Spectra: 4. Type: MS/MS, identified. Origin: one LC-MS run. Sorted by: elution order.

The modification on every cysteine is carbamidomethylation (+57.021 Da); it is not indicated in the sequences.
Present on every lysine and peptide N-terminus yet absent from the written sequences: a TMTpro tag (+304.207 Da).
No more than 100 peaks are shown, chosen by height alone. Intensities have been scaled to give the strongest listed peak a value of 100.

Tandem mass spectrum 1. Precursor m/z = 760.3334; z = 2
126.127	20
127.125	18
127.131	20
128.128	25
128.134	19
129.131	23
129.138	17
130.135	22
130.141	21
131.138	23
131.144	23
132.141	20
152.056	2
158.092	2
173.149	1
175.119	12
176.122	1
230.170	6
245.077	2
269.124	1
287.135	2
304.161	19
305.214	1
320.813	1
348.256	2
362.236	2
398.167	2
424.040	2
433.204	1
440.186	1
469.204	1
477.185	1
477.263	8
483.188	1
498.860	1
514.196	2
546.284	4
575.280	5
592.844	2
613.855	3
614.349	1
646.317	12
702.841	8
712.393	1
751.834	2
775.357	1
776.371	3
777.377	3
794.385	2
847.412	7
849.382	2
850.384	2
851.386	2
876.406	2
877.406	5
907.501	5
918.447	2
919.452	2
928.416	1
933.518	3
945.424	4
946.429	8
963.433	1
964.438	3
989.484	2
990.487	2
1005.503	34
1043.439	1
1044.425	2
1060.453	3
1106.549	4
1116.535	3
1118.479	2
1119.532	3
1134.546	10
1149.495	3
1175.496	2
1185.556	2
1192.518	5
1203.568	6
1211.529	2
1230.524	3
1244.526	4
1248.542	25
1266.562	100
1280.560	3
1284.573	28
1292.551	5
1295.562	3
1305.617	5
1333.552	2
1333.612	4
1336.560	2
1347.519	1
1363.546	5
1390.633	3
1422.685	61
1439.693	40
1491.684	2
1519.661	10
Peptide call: GDS[Phospho]TEAAAEER (99%)
Precursor mass error: -0.1 ppm | Share of listed intensity explained: 44%
Identified fragments: 126.13: reporter, 127.13: reporter, 127.13: reporter, 128.13: reporter, 128.13: reporter, 129.13: reporter, 129.14: reporter, 130.14: reporter, 130.14: reporter, 131.14: reporter, 131.14: reporter, 132.14: reporter, 158.09: y1-NH3+, 175.12: y1+, 176.12: y1+ isotope, 287.14: y2-NH3+, 304.16: y2+, 305.21: tag ion, 362.24: b1+, 433.20: y3+, 477.26: b2+, 546.28: b3-H3PO4+, 575.28: y5+, 646.32: y6+, 775.36: y7+, 776.37: b5-H3PO4+, 847.41: b6-H3PO4+, 876.41: y8+, 918.45: b7-H3PO4+, 919.45: b7-H3PO4+ isotope, 945.42: y9-H3PO4+, 989.48: b8-H3PO4+, 990.49: b8-H3PO4+ isotope, 1060.45: y10-H3PO4+, 1519.66: parent+

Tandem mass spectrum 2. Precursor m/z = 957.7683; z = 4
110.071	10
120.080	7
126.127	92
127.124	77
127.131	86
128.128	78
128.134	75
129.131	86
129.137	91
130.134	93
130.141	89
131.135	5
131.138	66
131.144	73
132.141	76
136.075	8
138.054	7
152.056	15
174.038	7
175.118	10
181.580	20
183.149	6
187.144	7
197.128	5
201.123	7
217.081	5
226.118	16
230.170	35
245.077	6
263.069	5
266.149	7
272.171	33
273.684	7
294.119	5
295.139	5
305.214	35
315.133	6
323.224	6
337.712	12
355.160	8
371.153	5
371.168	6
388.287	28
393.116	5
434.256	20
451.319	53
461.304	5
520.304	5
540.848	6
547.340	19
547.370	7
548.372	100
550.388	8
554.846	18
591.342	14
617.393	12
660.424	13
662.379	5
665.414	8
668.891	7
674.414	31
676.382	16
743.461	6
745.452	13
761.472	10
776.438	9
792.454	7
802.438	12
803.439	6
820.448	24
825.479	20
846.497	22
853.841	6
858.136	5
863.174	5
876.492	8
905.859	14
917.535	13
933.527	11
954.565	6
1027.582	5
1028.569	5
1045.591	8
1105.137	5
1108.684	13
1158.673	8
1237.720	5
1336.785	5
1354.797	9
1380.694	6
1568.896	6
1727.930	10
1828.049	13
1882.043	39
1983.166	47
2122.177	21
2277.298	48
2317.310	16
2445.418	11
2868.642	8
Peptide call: ELEKPMQSKPQS[Phospho]PVIQATAGS[Phospho]PK (98%)
Precursor mass error: -0.3 ppm | Share of listed intensity explained: 67%
Identified fragments: 126.13: reporter, 127.12: reporter, 127.13: reporter, 128.13: reporter, 128.13: reporter, 129.13: reporter, 129.14: reporter, 130.13: reporter, 130.14: reporter, 131.14: reporter, 131.14: reporter, 131.14: reporter, 132.14: reporter, 305.21: tag ion, 337.71: y4-H3PO4++, 393.12: internal-PQS[Phospho], 434.26: b1+, 451.32: y1+, 547.34: b2+, 548.37: y2+, 554.85: b4++, 617.39: y3-H3PO4+, 668.89: b6++, 674.41: y4-H3PO4+, 676.38: b3+, 745.45: y5-H3PO4+, 776.44: b8++, 846.50: y6-H3PO4+, 858.14: b14+++, 876.49: internal-PMQSK, 917.54: y7-H3PO4+, 1045.59: y8-H3PO4+, 1105.14: b11++, 1108.68: b4+, 1158.67: y9-H3PO4+, 1237.72: b14-H3PO4++, 1336.79: b6+, 1354.80: y11-H3PO4+

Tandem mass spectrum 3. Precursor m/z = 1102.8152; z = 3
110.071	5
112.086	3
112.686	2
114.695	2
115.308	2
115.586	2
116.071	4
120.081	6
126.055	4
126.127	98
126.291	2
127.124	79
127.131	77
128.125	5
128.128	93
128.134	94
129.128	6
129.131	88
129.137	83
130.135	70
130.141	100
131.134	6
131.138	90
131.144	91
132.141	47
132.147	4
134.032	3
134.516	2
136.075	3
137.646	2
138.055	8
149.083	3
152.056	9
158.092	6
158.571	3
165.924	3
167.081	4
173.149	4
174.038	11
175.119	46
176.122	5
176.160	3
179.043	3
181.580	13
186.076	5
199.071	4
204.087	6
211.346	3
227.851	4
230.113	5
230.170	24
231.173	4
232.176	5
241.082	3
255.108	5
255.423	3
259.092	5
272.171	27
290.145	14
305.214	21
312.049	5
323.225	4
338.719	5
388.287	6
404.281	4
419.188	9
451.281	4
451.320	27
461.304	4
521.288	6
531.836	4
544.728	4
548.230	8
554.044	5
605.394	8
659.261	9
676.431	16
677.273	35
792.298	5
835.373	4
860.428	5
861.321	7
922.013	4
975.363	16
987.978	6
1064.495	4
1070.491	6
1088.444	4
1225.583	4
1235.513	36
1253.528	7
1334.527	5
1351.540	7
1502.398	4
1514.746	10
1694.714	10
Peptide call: SEESKDDDSSVADFLNS[Phospho]DEEEDR (99%)
Precursor mass error: +0.2 ppm | Share of listed intensity explained: 79%
Identified fragments: 112.09: Imm-R-NH3, 120.08: Imm-F, 126.13: reporter, 127.12: reporter, 127.13: reporter, 128.13: reporter, 128.13: reporter, 128.13: reporter, 129.13: reporter, 129.13: reporter, 129.14: reporter, 130.14: reporter, 130.14: reporter, 131.13: reporter, 131.14: reporter, 131.14: reporter, 132.14: reporter, 132.15: reporter, 158.09: y1-NH3+, 175.12: y1+, 176.12: y1+ isotope, 290.15: y2+, 305.21: tag ion, 419.19: y3+, 521.29: b2+, 544.73: y9-H3PO4++, 548.23: y4+, 659.26: y5-H2O+, 677.27: y5+, 792.30: y6+, 861.32: y7-H3PO4+, 975.36: y8-H3PO4+, 1088.44: y9-H3PO4+, 1235.51: y10-H3PO4+, 1514.75: b8+, 1694.71: y15-H3PO4+

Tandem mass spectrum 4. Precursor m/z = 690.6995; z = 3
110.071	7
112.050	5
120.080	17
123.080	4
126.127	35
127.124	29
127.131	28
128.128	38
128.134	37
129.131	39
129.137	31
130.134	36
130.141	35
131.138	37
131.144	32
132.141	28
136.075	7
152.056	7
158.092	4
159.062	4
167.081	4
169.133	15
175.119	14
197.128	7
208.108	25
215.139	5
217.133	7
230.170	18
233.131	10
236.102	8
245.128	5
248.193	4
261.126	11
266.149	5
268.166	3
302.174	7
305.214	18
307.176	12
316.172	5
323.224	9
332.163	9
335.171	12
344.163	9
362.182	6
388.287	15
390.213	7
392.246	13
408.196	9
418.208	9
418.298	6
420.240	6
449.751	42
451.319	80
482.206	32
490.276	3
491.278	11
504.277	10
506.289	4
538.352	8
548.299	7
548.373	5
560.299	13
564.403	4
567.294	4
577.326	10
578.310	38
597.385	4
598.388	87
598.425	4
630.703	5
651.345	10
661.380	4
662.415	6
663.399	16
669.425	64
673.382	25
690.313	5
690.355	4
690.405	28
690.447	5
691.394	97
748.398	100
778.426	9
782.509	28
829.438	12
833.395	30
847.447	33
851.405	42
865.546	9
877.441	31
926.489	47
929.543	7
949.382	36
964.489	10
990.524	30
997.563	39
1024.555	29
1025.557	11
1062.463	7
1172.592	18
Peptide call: DASLSS[Phospho]PVM[Oxidation]LAFK (98%)
Precursor mass error: +0.1 ppm | Share of listed intensity explained: 46%
Identified fragments: 120.08: Imm-F, 126.13: reporter, 127.12: reporter, 127.13: reporter, 128.13: reporter, 128.13: reporter, 129.13: reporter, 129.14: reporter, 130.13: reporter, 130.14: reporter, 131.14: reporter, 131.14: reporter, 132.14: reporter, 305.21: tag ion, 332.16: internal-M[Oxidation]LA, 344.16: internal-PVM[Oxidation], 392.25: a1+, 420.24: b1+, 451.32: y1+, 491.28: b2+, 560.30: b3-H2O+, 578.31: b3+, 598.39: y2+, 669.43: y3+, 673.38: b4-H2O+, 778.43: b5+, 782.51: y4+, 847.45: b6-H3PO4+, 865.55: y5-CH4SO+, 929.54: y5+

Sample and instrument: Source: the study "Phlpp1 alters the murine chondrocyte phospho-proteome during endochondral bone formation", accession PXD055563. Sample from Mus musculus. Sample details: material: chondrocytes; extract: phosphopeptide enriched (Fe-NTA); fraction: 03. Digestion protease: trypsin. Acquisition instrument: Orbitrap Fusion Lumos.